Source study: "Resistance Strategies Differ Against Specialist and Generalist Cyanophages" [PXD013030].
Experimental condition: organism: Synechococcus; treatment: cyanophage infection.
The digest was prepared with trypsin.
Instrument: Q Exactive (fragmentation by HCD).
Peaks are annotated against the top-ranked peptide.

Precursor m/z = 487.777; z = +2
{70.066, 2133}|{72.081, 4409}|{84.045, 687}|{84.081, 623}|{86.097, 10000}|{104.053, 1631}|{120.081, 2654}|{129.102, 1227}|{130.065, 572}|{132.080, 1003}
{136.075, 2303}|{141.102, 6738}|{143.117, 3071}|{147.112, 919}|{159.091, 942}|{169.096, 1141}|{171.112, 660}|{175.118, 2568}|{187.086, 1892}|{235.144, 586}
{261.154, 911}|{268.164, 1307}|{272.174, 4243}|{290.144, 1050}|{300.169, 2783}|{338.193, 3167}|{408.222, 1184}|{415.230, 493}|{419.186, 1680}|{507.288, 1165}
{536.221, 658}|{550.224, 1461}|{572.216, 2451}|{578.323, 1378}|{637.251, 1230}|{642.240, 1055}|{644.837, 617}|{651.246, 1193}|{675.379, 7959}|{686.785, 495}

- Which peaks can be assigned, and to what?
  - 147.112: y1 +K
- 261.154: y2 +N
- 408.222: y3 +F
- 507.288: y4 +V
- 578.323: y5 +A
- 675.379: y6 +P
- 338.193: y6++
- 300.169: b2 +LW
- 129.102: y1-H2O
- 272.174: a2
- 141.102: int PA-CO
- 143.117: int AV-CO
- 169.096: int PA
- 171.112: int AV
- 268.164: int PAV
- 415.230: int PAVF
- 70.066: imm P
- 72.081: imm V
- 84.081: imm K-NH3
- 86.097: imm L/I
- 120.081: imm F
- 159.091: imm W

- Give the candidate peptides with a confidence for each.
  - LWPAVFNK (99%)

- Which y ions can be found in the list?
  y1, y2, y3, y4, y5 and y6.